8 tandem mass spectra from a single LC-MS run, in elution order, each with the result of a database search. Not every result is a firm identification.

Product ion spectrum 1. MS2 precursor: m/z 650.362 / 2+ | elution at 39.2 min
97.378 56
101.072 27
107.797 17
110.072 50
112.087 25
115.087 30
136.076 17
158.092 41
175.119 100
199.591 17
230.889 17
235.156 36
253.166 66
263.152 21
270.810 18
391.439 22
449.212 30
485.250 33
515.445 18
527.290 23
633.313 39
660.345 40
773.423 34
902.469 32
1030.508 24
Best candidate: LRQELAANQTR (very likely)
Marked peaks:
Imm-Q	101.072
Imm-R-NH3	112.087
y1-NH3	158.092
y1	175.119
b2-NH3	253.166
b4	527.290
y6	660.345
y7	773.423
y8	902.469
y9	1030.508

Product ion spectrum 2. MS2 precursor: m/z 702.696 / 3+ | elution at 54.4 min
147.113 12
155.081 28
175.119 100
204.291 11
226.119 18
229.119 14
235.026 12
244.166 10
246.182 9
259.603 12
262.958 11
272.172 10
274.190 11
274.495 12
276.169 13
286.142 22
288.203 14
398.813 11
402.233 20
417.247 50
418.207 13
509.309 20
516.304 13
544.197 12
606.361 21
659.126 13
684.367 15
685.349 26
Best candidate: unassigned

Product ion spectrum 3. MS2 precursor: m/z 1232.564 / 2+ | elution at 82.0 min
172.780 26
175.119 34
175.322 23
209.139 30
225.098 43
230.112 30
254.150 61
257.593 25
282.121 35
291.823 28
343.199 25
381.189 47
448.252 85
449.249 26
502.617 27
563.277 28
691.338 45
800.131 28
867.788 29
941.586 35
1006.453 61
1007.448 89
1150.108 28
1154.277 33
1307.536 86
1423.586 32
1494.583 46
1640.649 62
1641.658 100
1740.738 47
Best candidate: unidentified

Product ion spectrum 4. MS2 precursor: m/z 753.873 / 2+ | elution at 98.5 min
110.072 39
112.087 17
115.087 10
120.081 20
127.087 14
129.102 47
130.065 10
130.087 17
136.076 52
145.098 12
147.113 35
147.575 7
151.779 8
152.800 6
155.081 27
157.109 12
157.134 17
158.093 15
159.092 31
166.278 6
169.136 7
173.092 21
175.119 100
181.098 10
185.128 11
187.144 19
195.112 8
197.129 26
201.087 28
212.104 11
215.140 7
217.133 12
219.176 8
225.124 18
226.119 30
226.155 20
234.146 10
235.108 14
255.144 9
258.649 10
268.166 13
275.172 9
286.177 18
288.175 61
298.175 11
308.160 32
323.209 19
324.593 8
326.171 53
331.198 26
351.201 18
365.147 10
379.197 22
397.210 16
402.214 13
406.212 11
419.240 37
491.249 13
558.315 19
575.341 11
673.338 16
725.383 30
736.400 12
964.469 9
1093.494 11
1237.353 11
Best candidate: [Gln->pyro-Glu]-QLTAEYQDRPFR (very likely)
Marked peaks:
Imm-R-NH3	112.087
Imm-F	120.081
Imm-Y	136.076
y1-H2O	157.109
y1-NH3	158.093
y1	175.119
a2	197.129
b2	225.124
internal LTA-H2O	268.166
internal LTA	286.177
a3	298.175
b3-H2O	308.160
b3	326.171
b4-H2O	379.197
b4	397.210
y3-NH3	402.214
y3	419.240
y7(2+)	491.249
y4-NH3	558.315
y4	575.341
y5-NH3	673.338
y7-NH3	964.469

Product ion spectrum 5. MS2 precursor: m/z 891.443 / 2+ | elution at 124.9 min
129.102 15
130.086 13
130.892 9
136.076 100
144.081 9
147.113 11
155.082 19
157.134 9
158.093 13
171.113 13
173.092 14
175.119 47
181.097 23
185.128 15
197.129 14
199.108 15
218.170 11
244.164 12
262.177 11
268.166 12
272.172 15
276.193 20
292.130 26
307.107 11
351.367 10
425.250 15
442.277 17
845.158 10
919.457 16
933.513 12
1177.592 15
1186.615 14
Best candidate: YQEAIEDYGSALPGLR (likely)
Marked peaks:
Imm-Y	136.076
internal PG	155.082
internal AI-CO	157.134
y1-NH3	158.093
internal GL	171.113
y1	175.119
internal AI	185.128
internal LPG	268.166
b2	292.130
y4-NH3	425.250
y4	442.277
y9	933.513
y11	1177.592

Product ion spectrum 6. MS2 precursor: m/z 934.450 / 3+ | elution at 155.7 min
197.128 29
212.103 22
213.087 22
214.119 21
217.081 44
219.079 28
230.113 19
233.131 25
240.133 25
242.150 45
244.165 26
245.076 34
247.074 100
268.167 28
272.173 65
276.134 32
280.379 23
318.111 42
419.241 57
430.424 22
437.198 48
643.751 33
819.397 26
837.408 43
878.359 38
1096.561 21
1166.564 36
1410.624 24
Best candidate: MDAFQTAIEQQKEDTLDITADMMR (very likely)
Marked peaks:
a2	219.079
b2	247.074
b3	318.111
y3	437.198
y7-H2O	819.397
y7	837.408
y10	1166.564
y12	1410.624

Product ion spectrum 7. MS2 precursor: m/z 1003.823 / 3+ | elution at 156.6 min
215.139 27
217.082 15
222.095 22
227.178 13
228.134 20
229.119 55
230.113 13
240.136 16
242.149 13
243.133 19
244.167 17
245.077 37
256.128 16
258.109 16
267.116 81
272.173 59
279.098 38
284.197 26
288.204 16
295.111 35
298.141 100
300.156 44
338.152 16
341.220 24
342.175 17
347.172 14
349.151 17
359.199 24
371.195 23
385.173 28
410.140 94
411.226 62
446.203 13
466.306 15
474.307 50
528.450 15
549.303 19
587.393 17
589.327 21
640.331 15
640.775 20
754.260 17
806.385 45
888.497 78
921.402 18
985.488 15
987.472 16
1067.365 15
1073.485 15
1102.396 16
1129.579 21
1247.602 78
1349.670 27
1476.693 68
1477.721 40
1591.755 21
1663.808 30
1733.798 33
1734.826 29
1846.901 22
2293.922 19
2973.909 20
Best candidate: no confident match

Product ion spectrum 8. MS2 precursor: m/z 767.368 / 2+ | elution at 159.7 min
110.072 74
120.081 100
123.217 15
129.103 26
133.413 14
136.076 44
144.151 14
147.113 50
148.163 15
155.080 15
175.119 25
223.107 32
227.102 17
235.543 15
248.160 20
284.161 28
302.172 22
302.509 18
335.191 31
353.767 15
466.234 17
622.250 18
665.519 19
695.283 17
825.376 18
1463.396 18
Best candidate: not identified

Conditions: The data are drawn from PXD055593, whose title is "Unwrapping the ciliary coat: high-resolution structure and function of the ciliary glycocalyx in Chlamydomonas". The sample was prepared from Chlamydomonas reinhardtii. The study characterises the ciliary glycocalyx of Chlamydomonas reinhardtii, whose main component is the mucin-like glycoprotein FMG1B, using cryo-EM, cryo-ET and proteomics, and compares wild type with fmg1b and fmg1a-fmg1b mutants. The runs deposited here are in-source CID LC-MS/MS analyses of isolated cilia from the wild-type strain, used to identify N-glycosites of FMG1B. Experimental condition: strain: M32; genotype: wild type; material: isolated cilia. Protease used: trypsin. MS2 spectra: HCD, acquired on Q Exactive HF.